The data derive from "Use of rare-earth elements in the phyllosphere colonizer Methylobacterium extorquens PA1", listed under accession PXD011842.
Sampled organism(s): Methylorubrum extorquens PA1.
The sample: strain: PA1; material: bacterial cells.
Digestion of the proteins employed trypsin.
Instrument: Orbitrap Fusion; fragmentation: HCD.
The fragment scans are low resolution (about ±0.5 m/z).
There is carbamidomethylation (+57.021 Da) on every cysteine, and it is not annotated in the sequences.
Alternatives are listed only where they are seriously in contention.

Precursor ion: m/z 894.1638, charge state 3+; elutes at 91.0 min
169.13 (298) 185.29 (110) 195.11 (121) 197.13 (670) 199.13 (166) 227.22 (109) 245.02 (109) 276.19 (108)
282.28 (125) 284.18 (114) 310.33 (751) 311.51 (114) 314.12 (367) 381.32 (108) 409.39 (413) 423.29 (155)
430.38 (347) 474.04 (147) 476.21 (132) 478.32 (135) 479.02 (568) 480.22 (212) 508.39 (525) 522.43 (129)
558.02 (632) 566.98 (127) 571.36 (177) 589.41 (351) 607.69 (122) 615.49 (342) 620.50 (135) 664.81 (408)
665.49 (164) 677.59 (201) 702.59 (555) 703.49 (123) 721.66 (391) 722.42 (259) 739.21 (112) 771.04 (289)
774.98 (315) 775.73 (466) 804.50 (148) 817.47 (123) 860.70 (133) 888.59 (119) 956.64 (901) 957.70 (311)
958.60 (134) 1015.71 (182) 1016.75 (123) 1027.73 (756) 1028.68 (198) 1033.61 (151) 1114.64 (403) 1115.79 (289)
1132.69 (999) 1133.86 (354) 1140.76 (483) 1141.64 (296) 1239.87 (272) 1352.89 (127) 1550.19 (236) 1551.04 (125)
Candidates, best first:
1) HGPIALIDESVPVIVIAPHDAIFEK [almost certain]
Elemental formula: C125H198N30O35 | Calculated mass: 2679.4636 Da | Cleavages seen: 16 of 24 | From protein: Glutamine--fructose-6-phosphate aminotransferase [isomerizing] (glmS, A0AAX3WDS7) | Protein positions: 503-527 | Species: Methylorubrum extorquens | Order not shown by the fragments: H1-G2, P3-L6, H19-I22, E24-K25
Ion assignments: 195.11 is b2; 276.19 is y2; 409.39 is b8 2+; 423.29 is y3; 430.38 is y7 2+; 474.04 is b9 2+; 566.98 is b11 2+; 589.41 is b6; 615.49 is b12 2+; 620.50 is y11 2+; 664.81 is b13 2+; 702.59 is b7; 703.49 is b7 M+1; 721.66 is b14 2+; 771.04 is b15 2+; 774.98 is y14 2+; 817.47 is b8; 888.59 is p-H2O 3+; 956.64 is y8; 957.70 is y8 M+1; 1015.71 is b10-H2O; 1016.75 is b10-H2O M+1; 1027.73 is y9; 1028.68 is y9 M+1; 1033.61 is b10; 1132.69 is b11; 1133.86 is b11 M+1; 1140.76 is y10; 1141.64 is y10 M+1; 1239.87 is y11; 1352.89 is y12